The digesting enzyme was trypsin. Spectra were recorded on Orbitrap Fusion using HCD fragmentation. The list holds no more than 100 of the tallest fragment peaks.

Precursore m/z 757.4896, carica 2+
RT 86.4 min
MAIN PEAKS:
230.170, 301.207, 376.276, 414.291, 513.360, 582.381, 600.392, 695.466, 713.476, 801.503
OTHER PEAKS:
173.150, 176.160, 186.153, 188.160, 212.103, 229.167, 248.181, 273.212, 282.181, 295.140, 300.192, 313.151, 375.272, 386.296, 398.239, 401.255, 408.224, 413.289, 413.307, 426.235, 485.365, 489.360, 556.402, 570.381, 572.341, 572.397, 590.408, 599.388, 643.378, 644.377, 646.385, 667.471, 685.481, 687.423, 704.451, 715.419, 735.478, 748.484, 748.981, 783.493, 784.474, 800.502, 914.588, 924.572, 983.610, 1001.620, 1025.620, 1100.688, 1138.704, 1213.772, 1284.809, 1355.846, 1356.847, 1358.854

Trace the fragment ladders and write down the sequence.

A neutral mass of 1512.965 Da follows from the precursor at m/z 757.4896 with charge 2+.

From the C-terminus, the y series, with water plus one proton (19.018) as its origin:
y1 376.276: +357.258 = K(+229.16)
y2 489.360: +113.084 = L/I
y3 590.408: +101.048 = T
y4 704.451: +114.043 = N
y5 801.503: +97.052 = P
y6 914.588: +113.085 = L/I
y7 1001.620: +87.032 = S
y8 1100.688: +99.068 = V
y9 1213.772: +113.084 = L/I
Subtracting the last y ion from MH+: 300.20 = A with the terminal +229.16

b ladder from the N-terminus, baseline proton = 1.007:
b1 301.207: +300.200 = A with the terminal +229.16
b2 414.291: +113.084 = L/I
b3 513.360: +99.069 = V
b4 600.392: +87.032 = S
b5 713.476: +113.084 = L/I
b7 924.572: +211.096 = possibly N + P
b8 1025.620: +101.048 = T
b9 1138.704: +113.084 = L/I
Subtracting water and the last b ion from MH+: 357.26 = K(+229.16)

Spectrum assigned to [+229.1629]-AIVSIPNTIK[+229.1629] (calc. 1512.965 Da). Caveat: nothing in these steps tells L from I.

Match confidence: 0.99
Ions assigned:
- internal-PN, 212.103
- cleaved tag, 230.170
- a1, 273.212
- internal-IVS-H2O, 282.181
- internal-PNT-H2O, 295.140
- internal-IVS, 300.192
- b1, 301.207
- internal-PNT, 313.151
- y1, 376.276
- a2, 386.296
- y5^2, 401.255
- b2, 414.291
- internal-IPNT, 426.235
- a3, 485.365
- y2, 489.360
- b3, 513.360
- y3-H2O, 572.397
- b4-H2O, 582.381
- y3, 590.408
- b4, 600.392
- a5, 685.481
- y4-NH3, 687.423
- b5-H2O, 695.466
- y4, 704.451
- b5, 713.476
- parent-H2O^2, 748.484
- parent-NH3^2, 748.981
- y5-H2O, 783.493
- y5-NH3, 784.474
- y5, 801.503
- y6, 914.588
- b7, 924.572
- y7-H2O, 983.610
- y7, 1001.620
- b8, 1025.620
- y8, 1100.688
- b9, 1138.704
- y9, 1213.772